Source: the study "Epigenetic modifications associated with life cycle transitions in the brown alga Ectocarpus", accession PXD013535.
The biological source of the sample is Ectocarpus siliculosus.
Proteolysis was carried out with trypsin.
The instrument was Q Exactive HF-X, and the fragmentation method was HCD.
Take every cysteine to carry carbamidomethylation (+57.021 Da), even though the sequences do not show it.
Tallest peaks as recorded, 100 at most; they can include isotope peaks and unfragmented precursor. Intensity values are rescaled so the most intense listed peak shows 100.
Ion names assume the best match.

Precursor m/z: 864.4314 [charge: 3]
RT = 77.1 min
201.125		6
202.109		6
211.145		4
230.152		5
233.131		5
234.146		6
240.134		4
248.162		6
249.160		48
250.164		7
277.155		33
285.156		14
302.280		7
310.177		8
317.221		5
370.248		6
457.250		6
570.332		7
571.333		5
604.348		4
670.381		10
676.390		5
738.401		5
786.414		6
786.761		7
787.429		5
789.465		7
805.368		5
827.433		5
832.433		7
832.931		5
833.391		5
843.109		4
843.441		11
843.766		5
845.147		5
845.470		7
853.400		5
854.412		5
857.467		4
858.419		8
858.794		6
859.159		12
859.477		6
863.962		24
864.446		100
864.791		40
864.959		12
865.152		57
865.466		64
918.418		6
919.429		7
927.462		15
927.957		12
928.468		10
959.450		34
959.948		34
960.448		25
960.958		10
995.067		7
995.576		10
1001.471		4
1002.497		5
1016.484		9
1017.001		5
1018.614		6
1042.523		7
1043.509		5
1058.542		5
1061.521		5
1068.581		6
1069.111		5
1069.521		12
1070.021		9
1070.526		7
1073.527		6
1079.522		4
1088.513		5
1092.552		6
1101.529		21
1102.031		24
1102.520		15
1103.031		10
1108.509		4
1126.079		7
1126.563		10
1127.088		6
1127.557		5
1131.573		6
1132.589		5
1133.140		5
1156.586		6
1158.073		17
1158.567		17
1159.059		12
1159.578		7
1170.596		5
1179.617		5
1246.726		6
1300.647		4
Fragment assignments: a2 249.160, a2 13C 250.164, b2 277.155, int(IGN) 285.156, y2 310.177, y3 457.250, y4 570.332, y4 13C 571.333, prec-H2O^3 858.419, y15-CH4SO^2 927.462, y15-CH4SO^2 13C 927.957, y15^2 959.450, y15^2 13C 959.948, y15^2 13C2 960.448, y15^2 13C3 960.958, b9-NH3 1016.484, y8 1042.523, y18^2 1101.529, y18^2 13C 1102.031, y19-CH4SO^2 1126.079, y19^2 1158.073, y19^2 13C 1158.567, y19^2 13C2 1159.059, y9 1170.596
First choice: LYIGNLPM[+15.9949]DMKEKDLEDIFYK (confidence 90%); or LYIGNLPMDM[+15.9949]KEKDLEDIFYK (confidence 10%)
Modifications: oxidation on M8; Molecular formula: C118H183N25O36S2; Calculated monoisotopic mass: 2590.2699 Da; Error: +1.0 ppm; Intensity explained: 34%; Protein: RRM domain-containing protein (Esi_0053_0089, D8LPT5); Position in protein: 56-76; Neutral mass: 2590.272 Da; Residues whose order the peaks leave open: L1-Y2, G4-L6, P7-E12, D14-D17, Y20-K21